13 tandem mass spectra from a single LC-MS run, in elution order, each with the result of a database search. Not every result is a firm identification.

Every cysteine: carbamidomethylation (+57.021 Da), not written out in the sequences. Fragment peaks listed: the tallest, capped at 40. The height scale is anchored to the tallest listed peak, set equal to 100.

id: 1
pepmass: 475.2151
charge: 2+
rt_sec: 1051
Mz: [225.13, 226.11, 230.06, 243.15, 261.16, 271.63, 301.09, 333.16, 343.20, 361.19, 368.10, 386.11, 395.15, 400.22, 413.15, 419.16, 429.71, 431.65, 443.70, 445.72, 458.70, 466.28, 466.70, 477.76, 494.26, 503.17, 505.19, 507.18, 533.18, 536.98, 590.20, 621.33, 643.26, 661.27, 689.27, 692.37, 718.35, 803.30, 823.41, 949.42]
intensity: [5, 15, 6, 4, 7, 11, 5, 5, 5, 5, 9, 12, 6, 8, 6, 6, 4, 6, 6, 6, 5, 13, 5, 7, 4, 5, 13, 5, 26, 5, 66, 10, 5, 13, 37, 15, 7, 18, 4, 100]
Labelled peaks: [(261.16, "y2 +NK"), (621.33, "y6"), (692.37, "y7 +A"), (386.11, "b4"), (533.18, "b5 +F"), (590.20, "b6 +G"), (689.27, "b7 +V"), (803.30, "b8 +N"), (243.15, "y2-H2O"), (343.20, "y3-NH3"), (400.22, "y4-NH3"), (368.10, "b4-H2O"), (230.06, "a2"), (301.09, "a3"), (661.27, "a7"), (466.70, "prec-NH3(2+)"), (949.42, "prec"), (333.16, "int(AGFG)")]
Candidates: {"CD(-18.01)AGFGVNK": "probable"}

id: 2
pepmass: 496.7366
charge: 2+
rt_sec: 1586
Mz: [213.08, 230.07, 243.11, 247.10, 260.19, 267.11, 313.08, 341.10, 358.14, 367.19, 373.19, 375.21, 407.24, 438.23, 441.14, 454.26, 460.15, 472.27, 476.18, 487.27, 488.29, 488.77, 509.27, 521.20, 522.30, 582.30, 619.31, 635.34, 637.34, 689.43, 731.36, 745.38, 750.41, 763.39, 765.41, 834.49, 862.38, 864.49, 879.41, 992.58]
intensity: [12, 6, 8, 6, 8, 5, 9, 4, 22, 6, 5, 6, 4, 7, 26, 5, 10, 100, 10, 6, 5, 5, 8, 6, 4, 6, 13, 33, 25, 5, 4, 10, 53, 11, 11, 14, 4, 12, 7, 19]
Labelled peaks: [(260.19, "y2 +LK"), (472.27, "y4 +PD"), (635.34, "y5 +Y"), (763.39, "y6 +Q"), (230.07, "b2 +N(+0.98)N"), (358.14, "b3 +Q"), (521.20, "b4 +Y"), (454.26, "y4-H2O"), (745.38, "y6-H2O"), (373.19, "y6-H2O(2+)"), (341.10, "b3-NH3"), (213.08, "int(PD)"), (243.11, "int(NQ)")]
Candidates: {"N(+0.98)NQYPDLK": "uncertain", "NN(+0.98)QYPDLK": "uncertain"}
The doubt is over which residue is modified.

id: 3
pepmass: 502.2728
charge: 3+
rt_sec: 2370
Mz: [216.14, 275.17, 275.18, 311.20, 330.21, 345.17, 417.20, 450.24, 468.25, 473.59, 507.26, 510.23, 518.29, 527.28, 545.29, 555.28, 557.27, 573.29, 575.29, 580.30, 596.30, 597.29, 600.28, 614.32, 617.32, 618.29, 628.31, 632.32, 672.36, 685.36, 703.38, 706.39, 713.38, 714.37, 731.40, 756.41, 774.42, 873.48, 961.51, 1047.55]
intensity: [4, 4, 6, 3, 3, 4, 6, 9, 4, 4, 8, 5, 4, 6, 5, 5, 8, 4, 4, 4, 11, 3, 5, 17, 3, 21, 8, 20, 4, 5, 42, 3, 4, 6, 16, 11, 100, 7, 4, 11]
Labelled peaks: [(275.18, "y3 +GAK"), (507.26, "y5 +TM"), (703.38, "y7 +IT(-18.01)"), (774.42, "y8 +A"), (873.48, "y9 +V"), (1047.55, "y11 +SS"), (216.14, "b2 +SK"), (545.29, "b5 +LES"), (632.32, "b6 +S"), (731.40, "b7 +V"), (685.36, "y7-H2O"), (756.41, "y8-H2O"), (311.20, "b3-H2O"), (527.28, "b5-H2O"), (614.32, "b6-H2O"), (713.38, "b7-H2O"), (714.37, "b7-NH3"), (417.20, "int(LESS)")]
Candidates: {"SKLESSVAIT(-18.01)TMGAK": "probable"}

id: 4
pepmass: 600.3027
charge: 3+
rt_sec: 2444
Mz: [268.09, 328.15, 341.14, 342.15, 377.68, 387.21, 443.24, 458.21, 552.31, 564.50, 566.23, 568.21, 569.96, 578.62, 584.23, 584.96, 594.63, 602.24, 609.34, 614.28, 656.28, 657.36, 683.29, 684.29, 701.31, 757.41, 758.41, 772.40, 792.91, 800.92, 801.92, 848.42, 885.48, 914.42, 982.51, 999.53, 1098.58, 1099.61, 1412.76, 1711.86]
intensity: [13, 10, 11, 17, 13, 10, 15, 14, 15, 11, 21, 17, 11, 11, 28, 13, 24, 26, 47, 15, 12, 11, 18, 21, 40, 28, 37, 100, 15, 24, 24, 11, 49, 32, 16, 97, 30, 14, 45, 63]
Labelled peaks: [(552.31, "y4"), (609.34, "y5 +G"), (772.40, "y6 +Y"), (885.48, "y7 +I"), (443.24, "y7(2+)"), (999.53, "y8 +N"), (1098.58, "y9 +V"), (1412.76, "y12 +TNV"), (757.41, "y13(2+) +T"), (800.92, "y14(2+) +S"), (602.24, "b6"), (701.31, "b7 +V"), (914.42, "b9 +VN"), (982.51, "y8-NH3"), (1711.86, "y15-H2O"), (268.09, "b3-H2O"), (584.23, "b6-H2O"), (683.29, "b7-H2O"), (684.29, "b7-NH3"), (594.63, "prec-NH3(3+)")]
Candidates: {"S(-18.01)ESTTNVVNIYGNYKK": "uncertain", "SE(-18.01)STTNVVNIYGNYKK": "outside chance"}
The doubt is over which residue is modified.

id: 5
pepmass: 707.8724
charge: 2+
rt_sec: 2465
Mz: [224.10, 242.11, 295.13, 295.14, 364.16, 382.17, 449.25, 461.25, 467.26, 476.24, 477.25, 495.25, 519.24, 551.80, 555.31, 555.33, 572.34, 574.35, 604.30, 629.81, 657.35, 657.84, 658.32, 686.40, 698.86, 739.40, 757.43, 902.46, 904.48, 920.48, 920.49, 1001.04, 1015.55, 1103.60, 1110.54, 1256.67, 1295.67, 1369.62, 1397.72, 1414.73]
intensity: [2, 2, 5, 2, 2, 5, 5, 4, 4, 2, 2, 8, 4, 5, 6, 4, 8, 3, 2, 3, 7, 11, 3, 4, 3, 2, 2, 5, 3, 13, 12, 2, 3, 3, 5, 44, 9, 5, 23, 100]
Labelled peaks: [(572.34, "y5"), (686.40, "y6 +N"), (757.43, "y7 +A"), (920.49, "y8 +Y"), (551.80, "y10(2+) +S(-18.01)I"), (1256.67, "y12 +PG"), (657.35, "y13(2+) +G"), (382.17, "b5"), (495.25, "b6 +I"), (658.32, "b7 +Y"), (555.31, "y5-NH3"), (739.40, "y7-H2O"), (902.46, "y8-H2O"), (1015.55, "y9-H2O"), (1295.67, "y13-H2O"), (295.14, "b4-H2O"), (364.16, "b5-H2O"), (477.25, "b6-H2O"), (698.86, "prec-H2O(2+)"), (1414.73, "prec"), (224.10, "int(PGS(-18.01))")]
Candidates: {"TGPGS(-18.01)IYANPNTLK": "probable"}

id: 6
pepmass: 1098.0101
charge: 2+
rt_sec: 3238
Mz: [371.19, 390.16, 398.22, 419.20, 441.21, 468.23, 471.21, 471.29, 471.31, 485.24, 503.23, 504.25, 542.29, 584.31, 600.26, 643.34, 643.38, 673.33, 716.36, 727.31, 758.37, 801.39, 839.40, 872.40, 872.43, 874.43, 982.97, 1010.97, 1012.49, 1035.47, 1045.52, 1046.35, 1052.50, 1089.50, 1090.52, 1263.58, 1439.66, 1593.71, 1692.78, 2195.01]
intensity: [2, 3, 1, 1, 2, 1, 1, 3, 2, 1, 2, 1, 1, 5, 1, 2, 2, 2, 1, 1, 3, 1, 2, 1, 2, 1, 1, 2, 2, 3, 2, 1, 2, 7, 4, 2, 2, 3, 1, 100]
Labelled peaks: [(471.29, "y4"), (643.34, "y6 +GD"), (758.37, "y7 +N(+0.98)"), (872.40, "y8 +N"), (1035.47, "y9 +Y"), (1263.58, "y11 +ID"), (1593.71, "y14 +NTD"), (1692.78, "y15 +V"), (1010.97, "y19(2+)"), (390.16, "b5"), (716.36, "b8 +IVN"), (1045.52, "b11 +TDI"), (485.24, "b6-H2O"), (584.31, "b7-H2O"), (1089.50, "prec-NH3(2+)"), (2195.01, "prec")]
Candidates: {"SSGTGIVNTDIDYNN(+0.98)GDPNIK": "secure"}

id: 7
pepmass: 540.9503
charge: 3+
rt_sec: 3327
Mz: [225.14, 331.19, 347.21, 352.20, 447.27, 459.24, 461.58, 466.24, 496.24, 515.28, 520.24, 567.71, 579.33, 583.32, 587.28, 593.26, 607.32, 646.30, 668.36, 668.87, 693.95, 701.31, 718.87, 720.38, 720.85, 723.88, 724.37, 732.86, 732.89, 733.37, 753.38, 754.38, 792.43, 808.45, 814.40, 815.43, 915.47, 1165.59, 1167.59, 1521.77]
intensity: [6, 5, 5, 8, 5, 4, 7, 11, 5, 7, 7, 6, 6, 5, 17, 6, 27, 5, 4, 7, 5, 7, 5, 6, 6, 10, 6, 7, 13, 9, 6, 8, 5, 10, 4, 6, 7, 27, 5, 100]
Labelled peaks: [(587.28, "y5"), (701.31, "y6 +N"), (814.40, "y7 +L"), (915.47, "y8 +T"), (1165.59, "y10 +HL"), (668.36, "y12(2+) +GI"), (732.89, "y13(2+) +E"), (1521.77, "y14 +G"), (723.88, "y13-H2O(2+)"), (724.37, "y13-NH3(2+)"), (352.20, "int(HLT)")]
Candidates: {"VGEGIHLTLNEN(-17.03)SVR": "uncertain", "VGEGIHLTLN(-17.03)ENSVR": "outside chance"}
The doubt is over which residue is modified.

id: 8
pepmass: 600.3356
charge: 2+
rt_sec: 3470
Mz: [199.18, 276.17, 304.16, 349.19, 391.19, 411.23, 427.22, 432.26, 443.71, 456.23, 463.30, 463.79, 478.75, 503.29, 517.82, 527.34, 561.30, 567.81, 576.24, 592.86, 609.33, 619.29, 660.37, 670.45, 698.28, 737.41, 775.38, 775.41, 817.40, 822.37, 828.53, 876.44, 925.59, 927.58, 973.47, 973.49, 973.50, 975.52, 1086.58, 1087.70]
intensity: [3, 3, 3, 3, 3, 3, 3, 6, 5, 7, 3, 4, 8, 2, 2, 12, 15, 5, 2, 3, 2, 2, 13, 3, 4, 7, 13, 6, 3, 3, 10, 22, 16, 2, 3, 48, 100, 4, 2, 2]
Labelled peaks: [(304.16, "y2 +ER"), (432.26, "y3 +K"), (561.30, "y4 +E"), (660.37, "y5 +V"), (876.44, "y7 +TD"), (973.50, "y8 +P"), (1086.58, "y9 +I"), (199.18, "a2")]
Candidates: {"LIPTDVEKER": "secure"}

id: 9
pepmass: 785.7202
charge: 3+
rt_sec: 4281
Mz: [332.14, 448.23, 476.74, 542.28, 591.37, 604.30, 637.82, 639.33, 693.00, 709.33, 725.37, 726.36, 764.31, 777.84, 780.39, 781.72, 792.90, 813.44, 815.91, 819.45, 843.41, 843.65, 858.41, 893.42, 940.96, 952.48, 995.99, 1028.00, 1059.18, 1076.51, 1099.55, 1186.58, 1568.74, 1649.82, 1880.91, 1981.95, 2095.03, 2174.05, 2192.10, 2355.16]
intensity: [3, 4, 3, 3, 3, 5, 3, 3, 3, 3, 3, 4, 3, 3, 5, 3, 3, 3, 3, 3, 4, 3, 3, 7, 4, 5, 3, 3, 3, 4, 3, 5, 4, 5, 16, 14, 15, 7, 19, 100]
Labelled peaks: [(448.23, "y8(2+)"), (952.48, "y9 +G"), (476.74, "y9(2+)"), (1099.55, "y10 +F"), (1186.58, "y11 +S"), (940.96, "y17(2+)"), (1981.95, "y18 +T"), (2095.03, "y19 +L"), (2192.10, "y20 +P"), (604.30, "b5"), (893.42, "b8 +TTS"), (1880.91, "b17"), (1076.51, "b19(2+) +RN(+0.98)"), (2174.05, "y20-H2O"), (2355.16, "prec"), (542.28, "int(PLTET)")]
Candidates: {"YPLTETTSLYSFGGISYRN(+0.98)GK": "probable"}

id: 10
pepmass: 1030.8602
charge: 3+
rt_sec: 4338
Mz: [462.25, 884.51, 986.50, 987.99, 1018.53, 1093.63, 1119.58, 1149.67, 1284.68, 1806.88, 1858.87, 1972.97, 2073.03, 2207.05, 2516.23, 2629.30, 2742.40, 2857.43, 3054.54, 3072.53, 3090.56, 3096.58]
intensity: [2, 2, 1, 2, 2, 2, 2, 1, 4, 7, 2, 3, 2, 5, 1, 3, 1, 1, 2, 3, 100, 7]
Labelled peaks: [(462.25, "y4"), (1018.53, "y9"), (1119.58, "y10 +T"), (1806.88, "y16"), (2207.05, "y20"), (884.51, "b8"), (1284.68, "b12"), (1858.87, "b17"), (986.50, "b18(2+) +I"), (2073.03, "b19 +T"), (2516.23, "b23"), (2629.30, "b24 +I"), (2742.40, "b25 +L"), (2857.43, "b26 +D"), (3090.56, "prec")]
Candidates: {"SLVIKDEVGT(-18.01)PYPCESTITSDQLILDSK": "outside chance"}

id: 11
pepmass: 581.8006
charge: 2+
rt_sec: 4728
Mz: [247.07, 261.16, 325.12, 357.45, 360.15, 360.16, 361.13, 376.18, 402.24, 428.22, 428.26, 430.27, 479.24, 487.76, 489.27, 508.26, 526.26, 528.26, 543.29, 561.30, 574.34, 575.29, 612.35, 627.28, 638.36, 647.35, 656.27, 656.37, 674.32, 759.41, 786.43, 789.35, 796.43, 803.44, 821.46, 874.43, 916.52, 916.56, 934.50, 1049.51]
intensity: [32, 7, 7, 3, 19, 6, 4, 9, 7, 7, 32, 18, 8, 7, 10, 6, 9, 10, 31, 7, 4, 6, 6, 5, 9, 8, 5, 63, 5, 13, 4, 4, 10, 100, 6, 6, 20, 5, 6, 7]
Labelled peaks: [(428.26, "y4"), (543.29, "y5 +D"), (656.37, "y6 +L"), (803.44, "y7 +F"), (916.52, "y8 +L"), (247.07, "b2 +DM"), (360.16, "b3 +L"), (526.26, "y5-NH3"), (638.36, "y6-H2O"), (786.43, "y7-NH3"), (376.18, "int(FLD)"), (489.27, "int(LFLD)")]
Candidates: {"DMLFLDLT(-18.01)GR": "probable"}

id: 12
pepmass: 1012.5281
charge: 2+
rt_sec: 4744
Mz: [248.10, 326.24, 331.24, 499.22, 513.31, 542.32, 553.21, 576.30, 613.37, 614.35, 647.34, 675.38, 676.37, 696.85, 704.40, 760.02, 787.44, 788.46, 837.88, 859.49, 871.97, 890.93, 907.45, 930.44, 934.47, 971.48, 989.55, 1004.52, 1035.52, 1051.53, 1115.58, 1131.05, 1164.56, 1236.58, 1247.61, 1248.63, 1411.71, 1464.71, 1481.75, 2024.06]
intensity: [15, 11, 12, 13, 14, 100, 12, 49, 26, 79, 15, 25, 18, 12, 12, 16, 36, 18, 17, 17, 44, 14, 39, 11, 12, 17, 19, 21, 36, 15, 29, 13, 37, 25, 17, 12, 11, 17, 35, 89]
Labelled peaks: [(331.24, "y3 +AIK"), (613.37, "y6 +APN"), (1035.52, "y9 +QMY"), (1164.56, "y10 +E"), (326.24, "b3 +IVI"), (675.38, "b6 +FSD"), (788.46, "b7 +L"), (859.49, "b8 +A"), (1481.75, "b13"), (1464.71, "b13-NH3")]
Candidates: {"IVIFSDLAEQMYAPNAIK as its M+1 isotope": "outside chance", "IVIFSDLAEQ(+0.98)MYAPNAIK": "outside chance", "IVIFSDLAEQMYAPN(+0.98)AIK": "outside chance"}

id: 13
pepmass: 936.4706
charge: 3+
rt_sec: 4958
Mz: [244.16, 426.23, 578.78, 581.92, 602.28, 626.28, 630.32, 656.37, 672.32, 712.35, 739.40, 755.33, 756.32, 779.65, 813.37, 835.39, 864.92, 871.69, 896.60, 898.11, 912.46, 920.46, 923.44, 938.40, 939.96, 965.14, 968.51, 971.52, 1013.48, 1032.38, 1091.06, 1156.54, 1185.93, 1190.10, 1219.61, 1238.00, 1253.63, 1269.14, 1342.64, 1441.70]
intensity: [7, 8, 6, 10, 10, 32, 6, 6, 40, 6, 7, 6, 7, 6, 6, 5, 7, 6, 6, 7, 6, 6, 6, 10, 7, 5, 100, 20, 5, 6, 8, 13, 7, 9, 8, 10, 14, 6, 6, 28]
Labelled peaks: [(968.51, "y9"), (1253.63, "y12 +DGL"), (602.28, "b7"), (1156.54, "b12"), (1342.64, "b13 +W"), (1441.70, "b14 +V"), (813.37, "b9-H2O"), (626.28, "int(PLEGND)")]
Candidates: {"GTASLN(+0.98)GTQDPLWVLDGLPLEGNDVPK": "uncertain"}

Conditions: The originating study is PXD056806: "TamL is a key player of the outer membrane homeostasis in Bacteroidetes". Biological source: Flavobacterium johnsoniae. Sample conditions: medium: CYE medium. Digestion enzyme: trypsin. Instrument | timsTOF Pro.